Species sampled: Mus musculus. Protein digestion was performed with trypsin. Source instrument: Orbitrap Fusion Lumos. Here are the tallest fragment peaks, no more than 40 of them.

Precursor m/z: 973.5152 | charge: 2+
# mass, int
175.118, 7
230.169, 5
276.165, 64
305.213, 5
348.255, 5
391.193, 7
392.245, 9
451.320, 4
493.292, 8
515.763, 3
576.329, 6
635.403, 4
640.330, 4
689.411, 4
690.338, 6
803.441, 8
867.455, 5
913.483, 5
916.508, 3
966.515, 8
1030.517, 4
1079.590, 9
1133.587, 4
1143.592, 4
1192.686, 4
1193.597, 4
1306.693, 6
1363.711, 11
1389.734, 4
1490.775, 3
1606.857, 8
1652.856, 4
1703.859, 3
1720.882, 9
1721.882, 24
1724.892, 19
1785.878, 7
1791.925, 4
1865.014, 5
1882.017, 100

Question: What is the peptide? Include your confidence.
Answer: [+304.2071]-STM[+15.9949]INYLLGLEDTR (high, 99%)

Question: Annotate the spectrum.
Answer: 175.12 [y1], 276.17 [y2], 305.21 [whole tag], 391.19 [y3], 392.25 [b1], 493.29 [b2], 576.33 [b3-CH4SO], 640.33 [b3], 689.41 [b4-CH4SO], 690.34 [y6], 867.46 [b5], 916.51 [y8], 966.52 [b6-CH4SO], 1030.52 [b6], 1143.59 [b7], 1192.69 [b8-CH4SO], 1306.69 [y11], 1389.73 [y12-CH4SO], 1490.78 [y13-CH4SO], 1606.86 [b12-CH4SO], 1652.86 [b12-H2O]

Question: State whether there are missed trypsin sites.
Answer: Missed cleavages: none.

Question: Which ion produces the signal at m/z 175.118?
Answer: The peak at m/z 175.118 is the ion y1, which here means the last residue (R), charge 1+.

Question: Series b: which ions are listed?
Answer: b1, b2, b3, b5, b6 and b7.